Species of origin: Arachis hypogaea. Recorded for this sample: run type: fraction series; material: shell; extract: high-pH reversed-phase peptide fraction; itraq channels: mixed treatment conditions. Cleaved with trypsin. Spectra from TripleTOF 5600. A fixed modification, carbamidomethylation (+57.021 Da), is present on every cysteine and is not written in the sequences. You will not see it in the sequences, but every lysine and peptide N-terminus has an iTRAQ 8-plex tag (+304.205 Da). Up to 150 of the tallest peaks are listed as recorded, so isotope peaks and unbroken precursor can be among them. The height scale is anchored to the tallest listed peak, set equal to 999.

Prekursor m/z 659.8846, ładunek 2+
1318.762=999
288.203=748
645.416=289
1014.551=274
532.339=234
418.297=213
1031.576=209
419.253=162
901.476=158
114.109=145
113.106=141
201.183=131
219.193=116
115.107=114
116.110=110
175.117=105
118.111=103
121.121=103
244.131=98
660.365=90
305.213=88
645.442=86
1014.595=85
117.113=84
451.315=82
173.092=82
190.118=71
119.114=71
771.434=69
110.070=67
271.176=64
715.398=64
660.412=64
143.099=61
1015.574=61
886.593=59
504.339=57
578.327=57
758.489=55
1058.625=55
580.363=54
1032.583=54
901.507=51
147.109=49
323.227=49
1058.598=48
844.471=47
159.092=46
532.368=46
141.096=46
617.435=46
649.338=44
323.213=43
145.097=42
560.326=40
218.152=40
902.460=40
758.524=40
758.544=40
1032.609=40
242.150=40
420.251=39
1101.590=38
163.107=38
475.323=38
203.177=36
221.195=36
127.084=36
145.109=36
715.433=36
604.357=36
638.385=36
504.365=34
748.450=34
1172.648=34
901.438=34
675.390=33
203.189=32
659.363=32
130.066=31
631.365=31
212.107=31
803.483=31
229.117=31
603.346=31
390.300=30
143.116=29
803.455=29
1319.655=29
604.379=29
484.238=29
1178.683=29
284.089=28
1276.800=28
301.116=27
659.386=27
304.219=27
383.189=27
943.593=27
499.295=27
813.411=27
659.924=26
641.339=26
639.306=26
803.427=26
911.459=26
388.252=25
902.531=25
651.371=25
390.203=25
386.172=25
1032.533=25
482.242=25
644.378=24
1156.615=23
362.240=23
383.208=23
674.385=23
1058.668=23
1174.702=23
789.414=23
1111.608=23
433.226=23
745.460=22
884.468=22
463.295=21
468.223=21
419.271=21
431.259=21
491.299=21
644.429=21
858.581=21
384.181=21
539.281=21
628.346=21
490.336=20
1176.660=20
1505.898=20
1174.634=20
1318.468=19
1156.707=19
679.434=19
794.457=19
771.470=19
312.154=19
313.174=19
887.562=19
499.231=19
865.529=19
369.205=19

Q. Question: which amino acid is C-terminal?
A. Arginine, symbol R.

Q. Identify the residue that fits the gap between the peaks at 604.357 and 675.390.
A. The peaks are 71.033 apart, matching alanine (A) with residue mass 71.037.

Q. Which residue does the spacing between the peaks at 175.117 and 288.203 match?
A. Gap: 113.086 | Match: leucine or isoleucine (L/I) | Residue mass: 113.084

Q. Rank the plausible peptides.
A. IGEAQLDLR [secure, 99%]

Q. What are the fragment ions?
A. reporter ion (113.106), reporter ion (114.109), reporter ion (115.107), reporter ion (116.110), reporter ion (117.113), reporter ion (118.111), reporter ion (119.114), reporter ion (121.121), y_1 (175.117), y_2-NH3 (271.176), y_2 (288.203), tag ion (305.213), a_1 (390.300), b_1 (418.297), b_2 (475.323), y_4-NH3 (499.295), b_3 (604.357), y_5 (644.378), p-NH3²⁺ (651.371), b_4 (675.390), y_6 (715.398), b_5 (803.455), y_8 (901.476), b_7-NH3 (1014.551), b_7 (1031.576), b_7 iso1 (1032.583), p (1318.762)

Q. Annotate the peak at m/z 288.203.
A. m/z 288.203: y_2, the last 2 residues (LR), charge 1+.

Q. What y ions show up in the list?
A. y1, y2, y5, y6 and y8.

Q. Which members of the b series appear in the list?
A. b1, b2, b3, b4, b5 and b7.

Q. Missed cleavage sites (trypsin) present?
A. None.